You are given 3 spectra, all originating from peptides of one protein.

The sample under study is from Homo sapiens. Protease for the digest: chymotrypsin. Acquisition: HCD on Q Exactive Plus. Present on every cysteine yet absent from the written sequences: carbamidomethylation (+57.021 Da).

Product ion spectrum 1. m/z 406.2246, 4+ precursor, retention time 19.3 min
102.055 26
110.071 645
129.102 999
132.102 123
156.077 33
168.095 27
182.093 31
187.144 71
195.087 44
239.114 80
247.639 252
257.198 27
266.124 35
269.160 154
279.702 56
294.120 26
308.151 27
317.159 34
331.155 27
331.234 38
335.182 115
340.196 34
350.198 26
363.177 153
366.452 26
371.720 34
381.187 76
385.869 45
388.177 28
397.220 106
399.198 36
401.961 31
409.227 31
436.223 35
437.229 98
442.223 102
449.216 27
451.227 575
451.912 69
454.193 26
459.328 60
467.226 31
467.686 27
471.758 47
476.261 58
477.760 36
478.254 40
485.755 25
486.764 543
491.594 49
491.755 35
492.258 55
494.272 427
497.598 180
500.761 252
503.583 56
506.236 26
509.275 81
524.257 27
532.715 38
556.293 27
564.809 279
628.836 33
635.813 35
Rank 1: RAVSREDSVKPGAHL
Posterior probability: 99%
Other candidates: none in contention
Fragment matches: imm. H = 110.07; b8(2+) = 451.23; y5 = 494.27; b10(2+) = 564.81; y5(2+) = 247.64; b9(2+) = 500.76; b14(3+) = 497.60; y2 = 269.16; internal PGAH = 363.18; y1 = 132.10; y4 = 397.22; b8-H2O(2+) = 442.22; b13(3+) = 451.91; b7-NH3(2+) = 399.20; internal GAH = 266.12; b9-H2O(2+) = 491.76; y3 = 340.20; b11(3+) = 409.23; b10-NH3(2+) = 556.29; b6(2+) = 350.20; imm. E = 102.06

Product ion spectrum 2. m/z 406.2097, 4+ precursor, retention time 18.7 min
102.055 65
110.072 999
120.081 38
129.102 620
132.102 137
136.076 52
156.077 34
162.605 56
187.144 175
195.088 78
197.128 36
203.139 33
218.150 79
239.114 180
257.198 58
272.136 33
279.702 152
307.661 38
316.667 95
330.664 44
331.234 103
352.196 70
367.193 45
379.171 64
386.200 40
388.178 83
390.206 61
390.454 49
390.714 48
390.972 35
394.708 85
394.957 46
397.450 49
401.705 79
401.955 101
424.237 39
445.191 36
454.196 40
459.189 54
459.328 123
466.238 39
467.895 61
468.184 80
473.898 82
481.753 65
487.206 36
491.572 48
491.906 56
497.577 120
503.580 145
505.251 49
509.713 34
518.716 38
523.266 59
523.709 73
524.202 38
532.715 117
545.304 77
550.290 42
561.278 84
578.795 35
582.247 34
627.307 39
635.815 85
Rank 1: HTINGHN[+0.9840]CEVKKAL
Posterior probability: 99%
Other candidates: none in contention
Fragment matches: imm. H = 110.07; b2 = 239.11; y5(2+) = 279.70; y1 = 132.10; y4 = 459.33; b13(3+) = 497.58; b9(2+) = 532.72; y3 = 331.23; precursor-NH3(4+) = 401.96; y11(2+) = 635.82; b7(2+) = 388.18; b12(3+) = 473.90; precursor-H2O(4+) = 401.71; internal GH = 195.09; b9-H2O(2+) = 523.71; b3 = 352.20; y8(2+) = 481.75; imm. E = 102.06; b7-H2O(2+) = 379.17; b5 = 523.27; internal KK = 257.20; b8-H2O(2+) = 459.19; b5-H2O = 505.25; y9(3+) = 367.19; b6(2+) = 330.66; y10(3+) = 386.20; y7(2+) = 424.24; b4 = 466.24; y11-NH3(2+) = 627.31; b9-NH3(2+) = 524.20; y10(2+) = 578.80; b10(2+) = 582.25; y2 = 203.14

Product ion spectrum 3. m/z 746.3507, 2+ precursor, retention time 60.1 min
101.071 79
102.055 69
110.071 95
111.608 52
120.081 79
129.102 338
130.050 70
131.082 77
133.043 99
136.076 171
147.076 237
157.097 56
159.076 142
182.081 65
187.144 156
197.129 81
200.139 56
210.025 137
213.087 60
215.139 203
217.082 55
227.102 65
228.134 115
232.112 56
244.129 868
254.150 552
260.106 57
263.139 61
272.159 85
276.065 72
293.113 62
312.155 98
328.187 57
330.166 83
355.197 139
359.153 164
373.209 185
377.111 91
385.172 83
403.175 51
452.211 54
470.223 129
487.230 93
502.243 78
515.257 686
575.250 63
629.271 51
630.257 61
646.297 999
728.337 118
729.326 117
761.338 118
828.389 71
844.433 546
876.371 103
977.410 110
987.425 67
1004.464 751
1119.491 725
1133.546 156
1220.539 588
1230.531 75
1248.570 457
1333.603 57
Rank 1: GTLTDCVVMRDPQ
Posterior probability: 99%
Other candidates: none in contention
Fragment matches: y5 = 646.30; y2 = 244.13; y8 = 1004.46; y9 = 1119.49; y4 = 515.26; y10 = 1220.54; b3-H2O = 254.15; y7 = 844.43; b11 = 1248.57; y1 = 147.08; internal TL = 215.14; b4 = 373.21; y3 = 359.15; b10 = 1133.55; internal TL-CO = 187.14; b2 = 159.08; b4-H2O = 355.20; b5-H2O = 470.22; y6-NH3 = 728.34; b7-H2O = 729.33; imm. C(cam) = 133.04; internal LTD-H2O = 312.16; internal TDC = 377.11; b3 = 272.16; internal LTD = 330.17; internal TL-H2O = 197.13; imm. Q = 101.07; internal VMRD = 502.24; a2 = 131.08; internal DC = 276.07; b8-H2O = 828.39; y1-NH3 = 130.05; y2-NH3 = 227.10; b6-H2O = 630.26; internal DP = 213.09; internal CV = 260.11; internal CV-CO = 232.11; internal TD = 217.08; internal MRD = 403.18; y5-NH3 = 629.27

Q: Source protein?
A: Heterogeneous nuclear ribonucleoprotein A3 (HNRNPA3, P51991).

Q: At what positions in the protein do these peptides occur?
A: GTLTDCVVMRDPQ (59-71), RAVSREDSVKPGAHL (109-123), HTINGHNCEVKKAL (189-202).

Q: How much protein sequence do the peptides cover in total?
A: Of the 378 residues in the protein, the peptides cover 42, or 11%.